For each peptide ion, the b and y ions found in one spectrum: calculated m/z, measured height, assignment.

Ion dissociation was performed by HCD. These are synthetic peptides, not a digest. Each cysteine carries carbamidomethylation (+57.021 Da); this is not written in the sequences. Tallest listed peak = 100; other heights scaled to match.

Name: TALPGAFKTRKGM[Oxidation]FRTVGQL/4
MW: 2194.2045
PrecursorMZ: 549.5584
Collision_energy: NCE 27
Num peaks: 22
132.10 19 y_1
173.09 32 b_2
286.18 7 b_3
484.26 1 y_8^2+
512.77 1 y_9^2+
585.99 1 y_15^3+
593.99 10 b_16^3+
605.00 4 y_16^3+
637.35 100 y_17^3+
646.02 3 b_18^3+
658.36 1 b_7
673.40 1 y_6
675.05 46 y_18^3+
688.38 2 b_13^2+
688.71 10 b_19^3+
698.73 6 y_19^3+
705.39 2 y_12^2+
769.44 2 y_13^2+
842.97 3 y_14^2+
878.49 1 y_15^2+
907.00 3 y_16^2+
955.53 2 y_17^2+

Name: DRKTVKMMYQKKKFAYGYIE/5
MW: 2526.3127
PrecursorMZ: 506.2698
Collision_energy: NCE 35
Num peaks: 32
148.06 100 y_1
251.14 1 b_4^2+
261.14 4 y_2
272.14 2 b_2
300.68 1 b_5^2+
364.72 14 b_6^2+
400.23 2 b_3
416.23 1 y_10^3+
430.24 9 b_7^2+
495.76 8 b_8^2+
501.28 4 b_4
513.27 2 y_12^3+
513.28 2 b_12^3+
577.30 7 b_9^2+
600.35 7 b_5
605.00 1 b_14^3+
628.68 5 b_15^3+
641.33 4 b_10^2+
683.04 9 b_16^3+
702.04 16 b_17^3+
705.37 4 b_11^2+
728.44 4 b_6
756.40 18 b_18^3+
769.41 1 y_12^2+
769.42 1 b_12^2+
834.93 1 y_13^2+
859.48 3 b_7
942.52 1 b_15^2+
990.52 1 b_8
1024.05 1 b_16^2+
1052.56 1 b_17^2+
1153.59 1 b_9

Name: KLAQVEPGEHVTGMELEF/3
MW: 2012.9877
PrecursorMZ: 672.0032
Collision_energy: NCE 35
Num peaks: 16
166.09 100 y_1
242.19 7 b_2
295.13 3 y_2
313.22 4 b_3
540.35 7 b_5
545.29 31 b_10^2+
594.82 10 b_11^2+
645.35 15 b_12^2+
669.39 13 b_6
673.86 39 b_13^2+
739.38 19 b_14^2+
803.90 46 b_15^2+
860.44 5 b_16^2+
952.51 10 b_9
1089.57 6 b_10
1188.64 3 b_11

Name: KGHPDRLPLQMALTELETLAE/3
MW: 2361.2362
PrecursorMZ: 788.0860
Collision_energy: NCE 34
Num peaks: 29
148.06 32 y_1
186.12 1 b_2
219.10 52 y_2
323.18 14 b_3
332.18 6 y_3
346.19 1 b_6^2+
402.73 1 b_7^2+
433.23 3 y_4
507.80 1 b_9^2+
535.26 3 b_5
562.27 1 y_5
571.83 6 b_10^2+
637.35 9 b_11^2+
672.86 26 b_12^2+
675.36 1 y_6
691.36 1 b_6
729.41 33 b_13^2+
779.93 22 b_14^2+
804.45 3 b_7
844.45 100 b_15^2+
900.99 36 b_16^2+
901.50 40 b_8
914.50 1 y_16^2+
965.51 28 b_17^2+
1014.58 1 b_9
1016.04 17 b_18^2+
1072.58 3 b_19^2+
1108.10 1 b_20^2+
1142.64 1 b_10

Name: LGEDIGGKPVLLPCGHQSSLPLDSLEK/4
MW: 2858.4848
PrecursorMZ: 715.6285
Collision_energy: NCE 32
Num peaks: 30
147.11 47 y_1
171.11 81 b_2
276.16 39 y_2
300.16 31 b_3
389.24 15 y_3
401.22 19 y_7^2+
415.18 69 b_4
476.27 74 y_4
501.28 4 y_9^2+
528.27 12 b_5
591.30 32 y_5
591.31 32 b_17^3+
642.31 5 b_7
677.35 11 y_12^2+
704.38 13 y_6
705.86 7 y_13^2+
770.40 19 b_8
785.88 6 y_14^2+
801.44 100 y_7
822.43 5 b_16^2+
834.41 60 y_15^2+
890.95 9 y_16^2+
914.52 11 y_8
947.49 8 y_17^2+
966.53 15 b_10
1001.55 14 y_9
1045.55 15 y_19^2+
1079.61 16 b_11
1088.58 29 y_10
1216.64 9 y_11

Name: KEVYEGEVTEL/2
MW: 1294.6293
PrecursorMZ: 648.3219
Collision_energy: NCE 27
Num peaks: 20
132.10 29 y_1
258.14 2 b_2
261.14 20 y_2
357.21 14 b_3
362.19 25 y_3
418.20 6 b_7^2+
461.26 4 y_4
467.73 5 b_8^2+
518.25 20 b_9^2+
520.28 13 b_4
582.77 6 b_10^2+
647.32 2 y_6
649.32 21 b_5
706.34 6 b_6
776.37 2 y_7
835.38 61 b_7
934.45 100 b_8
939.43 4 y_8
1035.50 75 b_9
1164.54 52 b_10

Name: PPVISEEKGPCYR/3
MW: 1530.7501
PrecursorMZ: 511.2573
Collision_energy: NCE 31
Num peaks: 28
175.12 7 y_1
195.11 5 b_2
294.18 10 b_3
298.14 20 y_4^2+
326.65 26 y_5^2+
338.18 6 y_2
390.69 15 y_6^2+
407.27 10 b_4
455.22 14 y_7^2+
469.25 7 b_9^2+
494.30 5 b_5
498.21 11 y_3
519.74 4 y_8^2+
563.25 23 y_9^2+
595.27 29 y_4
619.80 55 y_10^2+
623.34 18 b_6
652.29 89 y_5
669.33 30 y_11^2+
679.33 2 b_12^2+
717.86 100 y_12^2+
752.38 20 b_7
780.38 12 y_6
880.48 8 b_8
909.42 6 y_7
1038.47 3 y_8
1125.50 9 y_9
1238.58 5 y_10

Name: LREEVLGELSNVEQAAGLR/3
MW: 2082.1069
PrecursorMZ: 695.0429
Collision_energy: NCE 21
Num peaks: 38
175.12 15 y_1
288.20 3 y_2
308.18 3 y_6^2+
345.22 38 y_3
372.70 5 y_7^2+
399.23 4 b_7^2+
399.24 4 b_3
416.26 24 y_4
422.24 5 y_8^2+
463.75 23 b_8^2+
479.26 12 y_9^2+
487.30 27 y_5
520.29 26 b_9^2+
522.78 12 y_10^2+
528.28 12 b_4
563.81 25 b_10^2+
620.83 27 b_11^2+
627.35 11 b_5
670.36 68 b_12^2+
672.35 8 y_13^2+
734.89 13 b_13^2+
740.43 14 b_6
744.40 100 y_7
797.45 8 b_7
798.92 15 b_14^2+
834.43 14 b_15^2+
843.47 22 y_8
869.95 11 b_16^2+
898.46 8 b_17^2+
926.49 35 b_8
955.00 4 b_18^2+
985.52 6 y_18^2+
1039.58 14 b_9
1044.54 20 y_10
1126.61 12 b_10
1240.65 10 b_11
1339.72 5 b_12
1468.76 3 b_13

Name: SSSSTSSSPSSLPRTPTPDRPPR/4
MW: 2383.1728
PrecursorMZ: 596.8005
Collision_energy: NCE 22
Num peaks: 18
175.07 17 b_2
175.12 1 y_1
262.10 4 b_3
263.17 2 y_4^2+
349.14 5 b_4
450.18 5 b_5
537.22 2 b_6
558.64 16 y_15^3+
587.65 25 y_16^3+
616.66 57 y_17^3+
624.25 1 b_7
640.35 1 y_5
645.67 100 y_18^3+
679.36 63 y_19^3+
708.37 49 y_20^3+
711.28 1 b_8
737.38 55 y_21^3+
766.39 1 y_22^3+

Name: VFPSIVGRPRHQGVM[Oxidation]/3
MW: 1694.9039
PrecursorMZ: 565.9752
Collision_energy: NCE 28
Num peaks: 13
166.05 54 y_1
247.14 11 b_2
265.12 1 y_2
527.27 2 y_9^2+
576.81 6 y_10^2+
633.35 7 y_11^2+
643.38 2 b_6
676.86 17 y_12^2+
700.40 1 b_7
716.40 6 b_13^2+
725.39 100 y_13^2+
765.94 3 b_14^2+
798.92 3 y_14^2+

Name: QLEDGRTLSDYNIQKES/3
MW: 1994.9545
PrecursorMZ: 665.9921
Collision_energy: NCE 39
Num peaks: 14
106.05 31 y_1
235.09 8 y_2
242.15 46 b_2
246.13 5 y_4^2+
350.17 7 b_6^2+
363.19 100 y_3
371.19 6 b_3
491.25 24 y_4
604.33 12 y_5
699.34 4 b_6
718.37 9 y_6
800.39 4 b_7
1115.53 9 b_10
1392.64 8 b_12

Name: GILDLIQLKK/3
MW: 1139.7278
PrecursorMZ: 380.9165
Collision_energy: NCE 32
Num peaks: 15
147.11 33 y_1
171.11 60 b_2
275.21 37 y_2
284.20 6 b_3
315.22 6 y_5^2+
371.76 15 y_6^2+
388.29 38 y_3
399.22 48 b_4
429.28 35 y_7^2+
485.82 11 y_8^2+
512.31 11 b_5
516.35 53 y_4
629.43 74 y_5
742.52 39 y_6
857.55 100 y_7

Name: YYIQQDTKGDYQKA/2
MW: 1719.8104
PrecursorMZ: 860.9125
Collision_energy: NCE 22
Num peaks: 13
218.15 67 y_2
327.13 100 b_2
440.22 50 b_3
509.27 49 y_4
641.31 70 y_11^2+
697.85 92 y_12^2+
752.34 41 b_12^2+
779.38 37 y_13^2+
816.39 90 b_13^2+
910.46 44 y_8
1025.49 33 y_9
1153.55 44 y_10
1503.68 63 b_12